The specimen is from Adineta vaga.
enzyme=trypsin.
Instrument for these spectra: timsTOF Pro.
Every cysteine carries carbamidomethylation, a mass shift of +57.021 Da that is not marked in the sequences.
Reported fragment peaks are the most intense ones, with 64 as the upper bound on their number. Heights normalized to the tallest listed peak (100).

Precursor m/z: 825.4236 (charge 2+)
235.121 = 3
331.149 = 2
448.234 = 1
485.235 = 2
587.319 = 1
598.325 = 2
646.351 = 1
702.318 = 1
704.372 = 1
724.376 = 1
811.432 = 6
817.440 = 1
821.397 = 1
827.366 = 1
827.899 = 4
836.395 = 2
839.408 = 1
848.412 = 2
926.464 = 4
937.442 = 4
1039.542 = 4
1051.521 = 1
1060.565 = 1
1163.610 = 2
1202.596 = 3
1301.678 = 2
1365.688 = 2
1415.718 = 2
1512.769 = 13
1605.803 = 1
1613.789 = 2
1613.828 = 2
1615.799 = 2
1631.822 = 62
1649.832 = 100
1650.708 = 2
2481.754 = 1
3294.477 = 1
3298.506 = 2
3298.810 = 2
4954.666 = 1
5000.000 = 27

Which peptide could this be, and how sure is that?
HPNVYIDTSAYTIR (99%)

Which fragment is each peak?
811.432 y7 | 926.464 y8 | 1039.542 y9 | 1202.596 y10 | 1301.678 y11 | 1415.718 y12 | 1512.769 y13 | 235.121 b2 | 448.234 b4 | 724.376 b6 | 839.408 b7 | 331.149 b3-H2O | 821.397 b7-H2O | 1649.832 prec
Probable second peptide in the scan: NQLELITGAQSQSMK [z=2] - 485.235 b4 | 598.325 b5 | 836.395 y8 | 937.442 y9 | 1163.610 y11